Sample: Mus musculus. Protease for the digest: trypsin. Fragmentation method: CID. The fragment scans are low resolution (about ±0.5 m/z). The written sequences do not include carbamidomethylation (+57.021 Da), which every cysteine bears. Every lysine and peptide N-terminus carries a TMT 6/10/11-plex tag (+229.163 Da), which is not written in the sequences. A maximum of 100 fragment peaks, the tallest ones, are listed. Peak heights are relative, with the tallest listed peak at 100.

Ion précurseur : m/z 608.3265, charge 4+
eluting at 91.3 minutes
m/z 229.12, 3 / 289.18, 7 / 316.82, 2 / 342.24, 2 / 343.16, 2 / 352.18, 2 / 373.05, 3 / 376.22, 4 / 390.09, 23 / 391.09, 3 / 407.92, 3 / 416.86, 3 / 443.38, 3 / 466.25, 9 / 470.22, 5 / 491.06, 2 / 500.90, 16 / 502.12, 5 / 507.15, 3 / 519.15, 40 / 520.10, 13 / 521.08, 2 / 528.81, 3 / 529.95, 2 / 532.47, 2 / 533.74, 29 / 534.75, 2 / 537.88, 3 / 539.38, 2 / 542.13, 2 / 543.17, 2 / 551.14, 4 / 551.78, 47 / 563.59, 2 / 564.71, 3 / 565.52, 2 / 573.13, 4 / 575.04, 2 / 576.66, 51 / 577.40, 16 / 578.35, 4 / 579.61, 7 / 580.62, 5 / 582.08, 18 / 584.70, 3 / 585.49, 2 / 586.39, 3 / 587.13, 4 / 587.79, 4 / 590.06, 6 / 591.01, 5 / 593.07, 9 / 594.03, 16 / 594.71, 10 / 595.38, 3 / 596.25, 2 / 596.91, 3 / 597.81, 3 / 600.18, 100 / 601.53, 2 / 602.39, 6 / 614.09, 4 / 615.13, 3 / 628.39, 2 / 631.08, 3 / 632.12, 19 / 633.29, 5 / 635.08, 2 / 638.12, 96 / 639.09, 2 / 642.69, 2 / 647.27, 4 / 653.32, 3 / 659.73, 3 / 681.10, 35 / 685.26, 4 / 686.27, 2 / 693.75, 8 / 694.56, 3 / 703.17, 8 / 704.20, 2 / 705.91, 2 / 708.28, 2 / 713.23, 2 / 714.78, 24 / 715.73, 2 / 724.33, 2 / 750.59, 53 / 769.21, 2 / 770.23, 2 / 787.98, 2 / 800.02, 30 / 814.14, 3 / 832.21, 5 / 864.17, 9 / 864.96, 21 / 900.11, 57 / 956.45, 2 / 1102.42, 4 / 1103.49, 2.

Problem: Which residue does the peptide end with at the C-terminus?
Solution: R (arginine).

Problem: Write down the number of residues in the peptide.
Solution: It has 20 residues.

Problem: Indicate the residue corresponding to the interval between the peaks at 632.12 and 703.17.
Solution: The two peaks differ by 71.05; this matches alanine (A), residue mass 71.04.

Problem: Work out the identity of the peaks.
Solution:
390.09 y3
519.15 y4
632.12 y5
703.17 y6
832.21 y7
466.25 y8^2
573.13 b3
750.59 b12^2
800.02 b13^2
864.96 b14^2
900.11 b15^2
693.75 y12^2 or b11^2
391.09 y3 13C
520.10 y4 13C
633.29 y5 13C
704.20 y6 13C

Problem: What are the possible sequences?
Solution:
1. MVLGDIADRDAIVEALETNR (99%)

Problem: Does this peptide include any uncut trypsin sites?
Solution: 1 missed, following R9.